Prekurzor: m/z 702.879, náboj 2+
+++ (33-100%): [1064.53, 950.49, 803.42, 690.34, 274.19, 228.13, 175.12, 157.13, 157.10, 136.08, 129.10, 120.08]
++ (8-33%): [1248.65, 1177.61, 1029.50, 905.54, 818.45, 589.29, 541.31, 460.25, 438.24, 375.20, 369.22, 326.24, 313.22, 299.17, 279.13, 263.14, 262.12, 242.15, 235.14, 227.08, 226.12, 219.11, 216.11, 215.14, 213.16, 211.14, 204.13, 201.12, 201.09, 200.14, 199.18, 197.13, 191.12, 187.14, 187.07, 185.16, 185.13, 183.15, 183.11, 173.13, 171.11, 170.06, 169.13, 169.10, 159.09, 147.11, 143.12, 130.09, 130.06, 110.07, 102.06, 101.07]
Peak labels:
175.12 → y1 +R
274.19 → y2 +V
460.25 → y4 +AD
589.29 → y5 +E
690.34 → y6 +T
803.42 → y7 +L
950.49 → y8 +F
1064.53 → y9 +N
1177.61 → y10 +I
1248.65 → y11 +A
157.10 → b2 +GV
228.13 → b3 +A
438.24 → b5-NH3
129.10 → a2
200.14 → a3
143.12 → internal VA-CO
157.13 → internal AI-CO
171.11 → internal VA
185.13 → internal AI
187.07 → internal AD
187.14 → internal LT-CO
197.13 → internal LT-H2O
201.09 → internal EA
215.14 → internal LT
262.12 → internal NF
299.17 → internal AIN
375.20 → internal INF
102.06 → immonium E
120.08 → immonium F
Likeliest peptide: GVAINFLTEADVR
Conf.: near certain, 99%
Molecular formula: C62H101N17O20
Protein: RNA helicase (PTTT1_LOCUS44432, A0A8J9X627)
Organism: Phaeodactylum tricornutum

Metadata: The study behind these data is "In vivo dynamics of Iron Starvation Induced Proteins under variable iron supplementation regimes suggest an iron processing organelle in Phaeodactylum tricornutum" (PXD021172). In terms of species, the sample is from Phaeodactylum tricornutum. Sample conditions: material: cells. Protein cleavage by trypsin. Note that the instrument was Q Exactive Plus.